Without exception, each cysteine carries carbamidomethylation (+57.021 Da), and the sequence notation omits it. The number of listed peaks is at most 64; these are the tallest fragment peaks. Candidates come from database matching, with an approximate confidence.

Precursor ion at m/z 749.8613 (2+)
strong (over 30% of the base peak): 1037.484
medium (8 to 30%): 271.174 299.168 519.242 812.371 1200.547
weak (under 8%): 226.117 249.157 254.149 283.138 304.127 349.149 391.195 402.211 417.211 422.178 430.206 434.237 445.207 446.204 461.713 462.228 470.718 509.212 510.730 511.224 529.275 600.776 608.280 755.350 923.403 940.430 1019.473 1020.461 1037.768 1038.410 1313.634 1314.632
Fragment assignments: 422.178 is y3 | 509.212 is y4 | 608.280 is y5 | 755.350 is y6 | 812.371 is y7 | 940.430 is y8 | 470.718 is y8^2+ | 1037.484 is y9 | 519.242 is y9^2+ | 1200.547 is y10 | 600.776 is y10^2+ | 1313.634 is y11 | 299.168 is b3 | 462.228 is b4 | 923.403 is y8-17 | 461.713 is y8-18^2+ | 1019.473 is y9-18 | 1020.461 is y9-17 | 510.730 is y9-17^2+ | 445.207 is b4-17 | 271.174 is a3 | 434.237 is a4 | 226.117 is int PQ | 283.138 is int PQG | 391.195 is int NIY | 430.206 is int PQGF | 446.204 is int YPQG | 529.275 is int PQGFV | 1314.632 is y11 isotope
Candidate sequences: {"ANIYPQGFVSCSR": "99%"}
Modified residues: only the fixed ones
Elemental formula: C65H99N19O20S
Monoisotopic mass: 1497.7034 Da
Error: +3.1 ppm
Backbone bonds with an ion: 9 of 12
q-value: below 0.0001
Protein: Eosinophil peroxidase (Epx, P49290)
Location: 692-704
Species: Mus musculus
Order taken from the database: A1-N2, C11-R13

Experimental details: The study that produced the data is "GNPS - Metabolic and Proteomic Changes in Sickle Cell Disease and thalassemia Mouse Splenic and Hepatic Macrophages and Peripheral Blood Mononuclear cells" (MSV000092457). Taxonomy: Mus musculus. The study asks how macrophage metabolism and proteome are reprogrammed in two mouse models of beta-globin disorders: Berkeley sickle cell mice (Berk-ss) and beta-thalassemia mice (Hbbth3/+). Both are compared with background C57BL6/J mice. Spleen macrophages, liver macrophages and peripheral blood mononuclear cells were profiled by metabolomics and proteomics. Digestion was done with trypsin. Note that the instrument was timsTOF Pro 2.